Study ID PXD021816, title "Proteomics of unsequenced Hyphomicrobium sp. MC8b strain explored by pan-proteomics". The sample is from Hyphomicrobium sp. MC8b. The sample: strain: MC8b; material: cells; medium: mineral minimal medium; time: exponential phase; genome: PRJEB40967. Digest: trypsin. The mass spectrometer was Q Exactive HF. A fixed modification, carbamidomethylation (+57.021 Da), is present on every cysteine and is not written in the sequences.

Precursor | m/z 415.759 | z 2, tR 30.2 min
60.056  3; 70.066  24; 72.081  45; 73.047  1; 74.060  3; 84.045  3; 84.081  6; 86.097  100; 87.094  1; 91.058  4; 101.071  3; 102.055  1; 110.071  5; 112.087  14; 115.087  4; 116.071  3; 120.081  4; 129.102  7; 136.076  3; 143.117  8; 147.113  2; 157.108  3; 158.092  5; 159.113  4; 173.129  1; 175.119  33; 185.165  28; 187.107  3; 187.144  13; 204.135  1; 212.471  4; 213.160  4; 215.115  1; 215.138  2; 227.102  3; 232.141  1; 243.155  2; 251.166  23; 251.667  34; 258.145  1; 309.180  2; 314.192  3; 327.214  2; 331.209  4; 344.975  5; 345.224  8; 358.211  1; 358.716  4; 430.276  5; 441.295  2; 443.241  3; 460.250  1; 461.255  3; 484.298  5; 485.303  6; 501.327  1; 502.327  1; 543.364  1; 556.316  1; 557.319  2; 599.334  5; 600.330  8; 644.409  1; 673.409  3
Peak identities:
175.119,y1
232.141,y2
331.209,y3
430.276,y4
543.364,y5
644.409,y6
187.107,b2
157.108,y1-H2O
158.092,y1-NH3
215.115,y2-NH3
314.192,y6-NH3(2+)
159.113,a2
185.165,internal LV-CO
187.144,internal TL-CO
213.160,internal LV
215.138,internal TL
72.081,Imm-V
74.060,Imm-T
86.097,Imm-L/I
112.087,Imm-R-NH3
Possible identities:
1. VSTLVVGR [secure, 99%]
Cleavages seen: 6 of 7
Precursor neutral mass: 829.503 Da
Order taken from the database: V1-S2